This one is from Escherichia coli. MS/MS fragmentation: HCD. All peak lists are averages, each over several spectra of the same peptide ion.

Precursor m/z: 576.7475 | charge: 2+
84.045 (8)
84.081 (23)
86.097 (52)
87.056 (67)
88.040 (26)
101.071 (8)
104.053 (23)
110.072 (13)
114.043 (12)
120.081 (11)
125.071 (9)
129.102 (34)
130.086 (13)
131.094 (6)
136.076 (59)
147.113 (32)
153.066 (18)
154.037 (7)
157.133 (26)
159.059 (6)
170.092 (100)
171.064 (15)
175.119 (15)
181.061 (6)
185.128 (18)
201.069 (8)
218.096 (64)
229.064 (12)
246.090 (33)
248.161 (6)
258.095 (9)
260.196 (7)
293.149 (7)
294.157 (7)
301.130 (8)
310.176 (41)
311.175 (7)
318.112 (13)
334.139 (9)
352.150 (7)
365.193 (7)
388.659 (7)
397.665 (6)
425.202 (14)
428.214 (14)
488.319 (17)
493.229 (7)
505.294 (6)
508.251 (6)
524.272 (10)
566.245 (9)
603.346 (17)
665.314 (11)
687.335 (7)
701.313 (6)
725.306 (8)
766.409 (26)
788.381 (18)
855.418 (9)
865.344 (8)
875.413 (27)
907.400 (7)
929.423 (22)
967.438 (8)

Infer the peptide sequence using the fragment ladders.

Precursor record: m/z 576.7475 | charge 2+ | neutral mass 1151.480 Da.

y series | from C-terminus | start H2O + H+ (19.018):
y1 147.113: +128.095 = K
y2 310.176: +163.063 = Y
y3 425.202: +115.026 = D
y4 524.272: +99.070 = V
y5 687.335: +163.063 = Y
y6 788.381: +101.046 = T
y7 875.413: +87.032 = S
Delta (MH+ - last y): 277.07 = a gap that this step does not resolve

Result: [277.07 Da]STYVDYK, incomplete where a mass is shown.

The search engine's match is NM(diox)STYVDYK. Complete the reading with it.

NM(diox) accounts for the 277.07 gap (calc. 277.073).
The peptide's calculated mass is 1151.480 Da.

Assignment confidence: 99%
Annotated peaks: y(1) = 147.113, y(2) = 310.176, y(3) = 425.202, y(4) = 524.272, y(5) = 687.335, y(6) = 788.381, y(7) = 875.413, y(1)-H2O = 129.102, y(1)-NH3 = 130.086, y(2)-NH3 = 293.149, a(1) = 87.056, internal-STY-H2O = 334.139, internal-STY = 352.150, K-NH3 immonium = 84.081, D immonium = 88.040, M immonium = 104.053, Y immonium = 136.076, y(2) 13C = 311.175